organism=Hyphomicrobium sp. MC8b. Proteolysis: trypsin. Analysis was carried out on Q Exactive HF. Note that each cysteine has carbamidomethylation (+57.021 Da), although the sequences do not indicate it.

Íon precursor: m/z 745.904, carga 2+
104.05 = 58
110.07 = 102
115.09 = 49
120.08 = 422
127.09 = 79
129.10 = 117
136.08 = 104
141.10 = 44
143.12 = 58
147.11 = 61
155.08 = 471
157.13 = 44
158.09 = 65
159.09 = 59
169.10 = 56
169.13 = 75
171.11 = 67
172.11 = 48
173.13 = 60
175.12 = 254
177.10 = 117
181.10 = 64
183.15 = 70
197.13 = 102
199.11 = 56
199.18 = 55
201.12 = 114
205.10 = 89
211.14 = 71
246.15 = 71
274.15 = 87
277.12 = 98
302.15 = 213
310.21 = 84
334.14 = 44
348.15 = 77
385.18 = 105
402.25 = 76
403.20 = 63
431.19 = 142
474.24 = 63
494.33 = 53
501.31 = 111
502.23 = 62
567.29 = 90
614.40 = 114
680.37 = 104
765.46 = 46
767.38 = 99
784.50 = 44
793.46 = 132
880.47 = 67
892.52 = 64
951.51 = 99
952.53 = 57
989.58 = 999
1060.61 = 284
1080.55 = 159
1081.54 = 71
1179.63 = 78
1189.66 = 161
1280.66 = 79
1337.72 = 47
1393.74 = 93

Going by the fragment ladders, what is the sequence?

Taking the precursor at m/z 745.904 with its charge of 2+, we get a neutral mass of 1489.793 Da.

y ladder as read from the C-terminus, with water plus a proton (19.018) as the base:
y1 175.12: +156.10 = R
y2 246.15: +71.03 = A
y(n) 567.29: +321.14 = an unassigned stretch
y(n) 680.37: +113.08 = L/I
y(n) 793.46: +113.09 = L/I
y(n) 892.52: +99.06 = V
y(n) 989.58: +97.06 = P
y(n) 1060.61: +71.03 = A
y(n) 1189.66: +129.05 = E
y(n) 1393.74: +204.08 = possibly F + G (order not shown)
Beyond the last y ion, up to the whole peptide (MH+): 97.06 = P

In the b series, reading runs from the N-terminus and begins at a proton (1.007):
b2 155.08: +154.07 = possibly G + P (order not shown)
b3 302.15: +147.07 = F
b4 431.19: +129.04 = E
b5 502.23: +71.04 = A

Given the precursor mass, the b ion at 155.08 and the y ion at 1393.74 break bonds that are 57.01 apart: G

These steps get as far as PGFEAPVLL[321.14]AR, leaving the gaps open. Each L may be isoleucine.

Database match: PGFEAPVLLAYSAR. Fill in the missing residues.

The gap of 321.14 is AYS, calculated 321.132.
Total: 1489.793 Da calculated, 1489.793 Da from the precursor.

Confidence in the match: 0.99
Fragment matches:
ion	m/z
Imm-F	120.08
a2	127.09
Imm-Y	136.08
AP-CO internal	141.10
b2	155.08
y1-NH3	158.09
AP internal	169.10
PV-CO internal	169.13
y1	175.12
GF-CO internal	177.10
PV internal	197.13
GF internal	205.10
y2	246.15
a3	274.15
FE internal	277.12
b3	302.15
PVL internal	310.21
GFE internal	334.14
FEA internal	348.15
a4	403.20
b4	431.19
a5	474.24
PVLLA internal	494.33
b5	502.23
y5	567.29
y6	680.37
y7	793.46
y8	892.52
y9	989.58
y10	1060.61
y11	1189.66
y13	1393.74